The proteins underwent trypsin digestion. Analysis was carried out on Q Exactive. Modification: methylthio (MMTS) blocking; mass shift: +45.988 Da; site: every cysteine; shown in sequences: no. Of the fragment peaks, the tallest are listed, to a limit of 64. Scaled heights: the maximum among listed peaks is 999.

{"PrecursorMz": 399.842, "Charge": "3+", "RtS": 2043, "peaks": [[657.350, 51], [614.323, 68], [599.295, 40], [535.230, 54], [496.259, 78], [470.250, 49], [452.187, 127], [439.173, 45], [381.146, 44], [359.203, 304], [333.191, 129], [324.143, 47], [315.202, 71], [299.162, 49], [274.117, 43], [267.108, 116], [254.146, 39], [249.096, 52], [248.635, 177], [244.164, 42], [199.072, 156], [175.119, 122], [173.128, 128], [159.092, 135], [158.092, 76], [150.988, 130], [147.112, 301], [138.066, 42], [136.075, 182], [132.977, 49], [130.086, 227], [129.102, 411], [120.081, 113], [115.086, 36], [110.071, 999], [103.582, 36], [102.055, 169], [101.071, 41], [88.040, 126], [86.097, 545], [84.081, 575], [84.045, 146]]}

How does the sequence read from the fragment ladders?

Precursor at m/z 399.842 and 3+, hence neutral mass 1196.504 Da.

y series, C-terminal residue first, counted from water plus a proton (19.018):
y1 147.112: +128.094 = K
y2 333.191: +186.079 = W
y3 470.250: +137.059 = H
y4 599.295: +129.045 = E
Spacing between the final y ion and MH+: 598.22 = an unread stretch

b-ion series, N-terminus onward, starting at 1.007 (a proton):
b2 267.108: +266.101 = a gap, perhaps E + H
b3 381.146: +114.038 = N
b4 452.187: +71.041 = A

From b 452.187, y 599.295 and the neutral mass: 147.04 = M(+15.99)

Partial sequence: <266.101>NAM[+15.9949]EHWK.

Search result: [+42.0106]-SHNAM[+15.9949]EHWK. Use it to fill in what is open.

266.101: [+42.0106]-SH, 266.102 by calculation
The whole peptide comes to 1196.503 Da, against 1196.504 measured.

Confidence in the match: 99%
Marked peaks:
m/z 147.11: y(1)
m/z 333.19: y(2)
m/z 470.25: y(3)
m/z 599.30: y(4)
m/z 267.11: b(2)
m/z 381.15: b(3)
m/z 452.19: b(4)
m/z 129.10: y(1)-H2O
m/z 130.09: y(1)-NH3
m/z 249.10: b(2)-H2O
m/z 102.06: a(1)
m/z 84.05: imm(E-H2O)
m/z 84.08: imm(K-NH3)
m/z 110.07: imm(H)
m/z 159.09: imm(W)